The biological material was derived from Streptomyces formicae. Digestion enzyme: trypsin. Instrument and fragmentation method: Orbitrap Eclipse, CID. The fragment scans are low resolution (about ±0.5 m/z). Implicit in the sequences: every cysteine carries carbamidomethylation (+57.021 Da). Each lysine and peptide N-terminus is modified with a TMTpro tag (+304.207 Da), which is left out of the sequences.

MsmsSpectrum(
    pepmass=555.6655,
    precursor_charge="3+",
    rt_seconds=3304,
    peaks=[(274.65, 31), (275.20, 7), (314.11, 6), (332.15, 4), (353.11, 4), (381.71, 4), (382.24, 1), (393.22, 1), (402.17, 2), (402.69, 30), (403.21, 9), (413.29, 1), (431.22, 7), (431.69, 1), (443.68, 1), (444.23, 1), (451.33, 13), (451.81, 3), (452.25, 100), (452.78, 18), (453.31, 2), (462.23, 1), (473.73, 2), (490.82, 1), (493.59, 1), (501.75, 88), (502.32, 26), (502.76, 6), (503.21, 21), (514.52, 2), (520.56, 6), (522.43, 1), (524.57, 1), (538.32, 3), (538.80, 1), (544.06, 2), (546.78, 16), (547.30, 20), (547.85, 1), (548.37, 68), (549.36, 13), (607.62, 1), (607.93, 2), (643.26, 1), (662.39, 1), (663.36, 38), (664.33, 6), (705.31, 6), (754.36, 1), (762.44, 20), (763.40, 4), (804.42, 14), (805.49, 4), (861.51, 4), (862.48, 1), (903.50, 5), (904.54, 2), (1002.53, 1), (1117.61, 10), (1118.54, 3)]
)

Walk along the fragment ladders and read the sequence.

The neutral mass is 1663.975 Da for the 3+ precursor at m/z 555.6655.

Beginning at water plus a proton (19.018), read the y ions from the C-terminus:
y1 451.33: +432.31 = K(+304.21)
y2 548.37: +97.04 = P
y3 663.36: +114.99 = D
y4 762.44: +99.08 = V
y5 861.51: +99.07 = V
Interval from the last y ion to the full peptide (MH+): 803.47 = a stretch that the mass alone does not identify

We read the b series from the N-terminus, starting from a proton (1.007):
b(n) 705.31: +704.30 = a stretch that the mass alone does not identify
b(n) 804.42: +99.11 = V
b(n) 903.50: +99.08 = V
b(n) 1002.53: +99.03 = V
b(n) 1117.61: +115.08 = D
Remaining mass between the last b ion and MH+ - H2O: 529.36 = maybe K(+304.21) + P; order not shown

Result: <gap 704.30>VVVDPK, incomplete where a mass is shown.

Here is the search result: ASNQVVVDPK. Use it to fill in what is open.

- (+304.21)-ASNQ: calculated 704.378, observed 704.30
Its calculated mass is 1663.975 Da, and the precursor gives 1663.975.

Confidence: 0.99
Matched peaks: 451.33 is y1; 548.37 is y2; 274.65 is y2 2+; 663.36 is y3; 332.15 is y3 2+; 762.44 is y4; 381.71 is y4 2+; 861.51 is y5; 431.22 is y5 2+; 705.31 is b4; 804.42 is b5; 402.69 is b5 2+; 903.50 is b6; 452.25 is b6 2+; 1002.53 is b7; 501.75 is b7 2+; 1117.61 is b8; 549.36 is y2 M+1; 664.33 is y3 M+1; 763.40 is y4 M+1; 805.49 is b5 M+1; 862.48 is y5 M+1; 904.54 is b6 M+1; 1118.54 is b8 M+1